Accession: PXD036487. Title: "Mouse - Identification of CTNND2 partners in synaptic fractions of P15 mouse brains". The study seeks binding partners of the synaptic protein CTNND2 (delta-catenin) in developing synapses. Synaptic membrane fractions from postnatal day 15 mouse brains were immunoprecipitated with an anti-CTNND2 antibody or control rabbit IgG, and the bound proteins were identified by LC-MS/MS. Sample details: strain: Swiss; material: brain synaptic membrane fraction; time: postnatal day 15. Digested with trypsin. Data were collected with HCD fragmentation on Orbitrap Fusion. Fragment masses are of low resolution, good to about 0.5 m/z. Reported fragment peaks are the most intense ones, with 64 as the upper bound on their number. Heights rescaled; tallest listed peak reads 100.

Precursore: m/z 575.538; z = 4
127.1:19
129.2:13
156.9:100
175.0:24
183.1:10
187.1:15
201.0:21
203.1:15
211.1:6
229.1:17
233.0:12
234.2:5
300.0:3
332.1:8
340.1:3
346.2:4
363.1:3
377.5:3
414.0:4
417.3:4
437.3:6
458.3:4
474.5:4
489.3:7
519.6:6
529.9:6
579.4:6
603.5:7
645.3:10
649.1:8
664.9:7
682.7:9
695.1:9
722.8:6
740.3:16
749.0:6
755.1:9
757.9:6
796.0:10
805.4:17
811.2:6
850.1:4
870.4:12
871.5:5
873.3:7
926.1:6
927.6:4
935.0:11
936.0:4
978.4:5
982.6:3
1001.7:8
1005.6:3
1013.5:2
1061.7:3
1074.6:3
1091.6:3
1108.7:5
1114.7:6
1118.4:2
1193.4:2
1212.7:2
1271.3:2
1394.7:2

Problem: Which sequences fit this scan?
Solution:
#1 AMEVEMEDLHLQIDDIAKAK: secure

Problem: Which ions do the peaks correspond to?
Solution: 175.0 a2 | 201.0 y2-NH3 | 805.4 y14++ | 740.3 y13++ | 203.1 b2 | 129.2 y1-H2O | 870.4 y15++ | 935.0 y16++ | 645.3 y6 | 796.0 y14-H2O++ | 682.7 y12++ | 695.1 b18+++ | 332.1 b3 | 1001.7 y9 | 873.3 y8 | 437.3 y8++ | 417.3 y4 | 346.2 y3

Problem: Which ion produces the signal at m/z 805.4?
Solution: At m/z 805.4: y14++, corresponding to the last 14 residues (EDLHLQIDDIAKAK), charge 2+.